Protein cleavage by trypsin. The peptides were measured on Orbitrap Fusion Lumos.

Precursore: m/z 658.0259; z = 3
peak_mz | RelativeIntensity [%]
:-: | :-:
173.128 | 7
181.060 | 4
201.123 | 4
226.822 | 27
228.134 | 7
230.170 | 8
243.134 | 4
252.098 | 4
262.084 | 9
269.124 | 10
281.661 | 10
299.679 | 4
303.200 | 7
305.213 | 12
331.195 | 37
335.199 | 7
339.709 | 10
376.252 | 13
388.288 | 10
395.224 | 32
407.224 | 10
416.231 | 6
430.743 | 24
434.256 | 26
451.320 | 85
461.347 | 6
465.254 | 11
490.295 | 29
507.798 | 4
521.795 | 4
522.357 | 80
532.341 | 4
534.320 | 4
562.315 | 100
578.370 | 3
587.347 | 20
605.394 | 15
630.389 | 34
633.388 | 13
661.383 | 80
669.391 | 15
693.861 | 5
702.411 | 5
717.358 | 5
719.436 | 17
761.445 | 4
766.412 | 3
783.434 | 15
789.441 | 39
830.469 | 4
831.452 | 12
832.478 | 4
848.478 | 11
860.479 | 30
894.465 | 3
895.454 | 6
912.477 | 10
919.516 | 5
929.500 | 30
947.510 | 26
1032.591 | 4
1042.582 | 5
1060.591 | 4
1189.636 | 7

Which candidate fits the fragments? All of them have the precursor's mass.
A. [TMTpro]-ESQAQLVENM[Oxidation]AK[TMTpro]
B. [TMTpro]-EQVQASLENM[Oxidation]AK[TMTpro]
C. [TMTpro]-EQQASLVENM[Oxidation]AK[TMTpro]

Choose B, [TMTpro]-EQVQASLENM[Oxidation]AK[TMTpro].

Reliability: 99%
Peak annotations: 451.32 y1 | 522.36 y2 | 669.39 y3 | 335.20 y3++ | 783.43 y4 | 912.48 y5 | 434.26 b1 | 562.32 b2 | 661.38 b3 | 789.44 b4 | 860.48 b5 | 947.51 b6 | 1060.59 b7 | 1189.64 b8 | 605.39 y3-CH4SO | 303.20 y3-CH4SO++ | 719.44 y4-CH4SO | 766.41 y4-NH3 | 848.48 y5-CH4SO | 894.47 y5-H2O | 895.45 y5-NH3 | 929.50 b6-H2O | 1042.58 b7-H2O | 534.32 a2 | 633.39 a3 | 761.45 a4 | 832.48 a5 | 919.52 a6 | 173.13 internal SL-CO | 201.12 internal SL | 228.13 internal QV | 243.13 internal LE | 262.08 internal NM[Oxidation] | 305.21 tag ion